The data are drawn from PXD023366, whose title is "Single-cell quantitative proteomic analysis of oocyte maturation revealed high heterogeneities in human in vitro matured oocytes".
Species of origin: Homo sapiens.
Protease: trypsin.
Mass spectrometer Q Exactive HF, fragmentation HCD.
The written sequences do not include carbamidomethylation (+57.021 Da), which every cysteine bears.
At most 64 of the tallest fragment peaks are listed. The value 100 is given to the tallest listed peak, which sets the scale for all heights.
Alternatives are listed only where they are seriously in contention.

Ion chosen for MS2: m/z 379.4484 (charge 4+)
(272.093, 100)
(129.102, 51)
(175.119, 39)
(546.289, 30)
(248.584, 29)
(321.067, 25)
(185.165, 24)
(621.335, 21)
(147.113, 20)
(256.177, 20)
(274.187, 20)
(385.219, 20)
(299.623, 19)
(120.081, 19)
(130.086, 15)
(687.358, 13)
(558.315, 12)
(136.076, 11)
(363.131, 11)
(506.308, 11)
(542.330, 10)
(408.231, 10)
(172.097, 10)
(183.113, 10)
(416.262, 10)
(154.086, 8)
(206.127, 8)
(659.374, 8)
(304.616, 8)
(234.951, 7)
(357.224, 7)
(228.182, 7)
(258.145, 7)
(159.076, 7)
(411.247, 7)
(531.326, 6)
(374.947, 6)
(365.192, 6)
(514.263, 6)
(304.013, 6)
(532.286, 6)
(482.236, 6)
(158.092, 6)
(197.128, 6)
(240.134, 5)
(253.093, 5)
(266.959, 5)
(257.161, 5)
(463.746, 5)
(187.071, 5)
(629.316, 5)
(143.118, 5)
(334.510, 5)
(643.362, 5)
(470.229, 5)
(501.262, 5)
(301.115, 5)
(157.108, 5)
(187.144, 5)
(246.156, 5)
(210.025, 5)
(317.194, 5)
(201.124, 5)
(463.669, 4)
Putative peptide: RVEEGEKEFHVR (confidence 0.99)
Modifications: none
Theoretical neutral mass: 1513.7637 Da
Precursor error: +0.5 ppm
Cleavages seen: 9 of 11
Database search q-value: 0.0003
Protein's organism: Homo sapiens
Labelled peaks: {"y1": 175.119, "y2": 274.187, "y3": 411.247, "y3++": 206.127, "y4": 558.315, "y5": 687.358, "y6++": 408.231, "y8++": 501.262, "y8+++": 334.510, "b2": 256.177, "b3": 385.219, "b4": 514.263, "y1-H2O": 157.108, "y1-NH3": 158.092, "y2-NH3": 257.161, "y7-H2O++": 463.746, "b2-NH3++": 120.081, "b8-H2O++": 470.229, "a2": 228.182, "a3": 357.224, "precursor-H2O++++": 374.947}